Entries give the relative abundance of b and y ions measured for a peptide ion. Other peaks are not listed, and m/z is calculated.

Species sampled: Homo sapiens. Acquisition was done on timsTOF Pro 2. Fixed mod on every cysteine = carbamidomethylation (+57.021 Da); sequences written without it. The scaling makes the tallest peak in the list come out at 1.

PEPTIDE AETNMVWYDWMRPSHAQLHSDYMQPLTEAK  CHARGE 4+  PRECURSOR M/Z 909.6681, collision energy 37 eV
302.135/1.00 b3; 416.178/0.62 b4; 547.218/0.93 b5; 646.286/0.37 b6; 658.377/0.49 y6
786.436/0.54 y7; 832.366/0.20 b7; 952.914/0.90 b15 2+; 1109.004/0.91 b18 2+; 1110.456/0.67 b9

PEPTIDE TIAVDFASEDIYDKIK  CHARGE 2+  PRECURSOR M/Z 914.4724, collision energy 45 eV
215.139/1.00 b2; 286.176/0.44 b3; 385.245/0.63 b4; 388.292/0.78 y3; 500.271/0.62 b5
503.319/0.72 y4; 647.340/0.39 b6; 666.382/0.70 y5; 718.377/0.47 b7; 779.466/0.32 y6
805.409/0.46 b8; 894.493/0.38 y7; 934.452/0.41 b9; 1023.536/0.67 y8; 1049.479/0.16 b10
1110.568/0.91 y9; 1162.563/0.36 b11; 1181.605/0.62 y10; 1328.673/0.36 y11; 1440.653/0.48 b13
1443.700/0.62 y12; 1542.769/0.25 y13; 1613.806/0.41 y14

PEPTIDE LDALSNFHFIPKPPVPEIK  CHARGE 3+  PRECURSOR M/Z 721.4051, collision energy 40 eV
229.118/0.73 b2; 260.197/0.37 y2; 300.155/0.27 b3; 390.237/0.66 y7 2+; 449.725/0.30 b8 2+
486.292/0.64 y4; 614.314/0.98 b6; 682.413/0.57 y6; 701.416/0.43 y12 2+; 740.901/0.43 b13 2+
761.383/0.22 b7; 779.466/0.79 y7; 831.972/0.26 y14 2+; 838.962/0.32 b15 2+; 875.488/0.08 y15 2+
898.442/0.83 b8; 932.030/0.41 y16 2+; 952.009/0.47 b17 2+; 967.549/0.31 y17 2+; 1004.614/0.42 y9
1025.062/1.00 y18 2+; 1045.510/0.27 b9; 1117.698/0.32 y10

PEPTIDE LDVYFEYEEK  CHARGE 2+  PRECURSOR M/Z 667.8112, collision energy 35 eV
328.187/0.44 b3; 405.198/0.84 y3; 491.250/0.83 b4; 568.261/0.43 y4; 697.304/1.00 y5
844.372/0.59 y6; 1007.436/0.44 y7; 1106.504/0.47 y8; 1221.531/0.76 y9

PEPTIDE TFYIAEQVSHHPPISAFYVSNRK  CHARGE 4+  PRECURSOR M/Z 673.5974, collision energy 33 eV
249.123/0.67 b2; 412.187/0.53 b3; 504.289/0.47 y4; 525.271/0.29 b4; 603.357/0.36 y5
657.317/0.83 b11 2+; 689.878/0.85 y12 2+; 758.407/0.45 y13 2+; 766.421/0.48 y6; 853.409/0.37 b7
870.452/0.55 y15 2+; 984.016/1.00 y17 2+; 1048.537/0.38 y18 2+; 1071.558/0.16 y9; 1084.056/0.32 y19 2+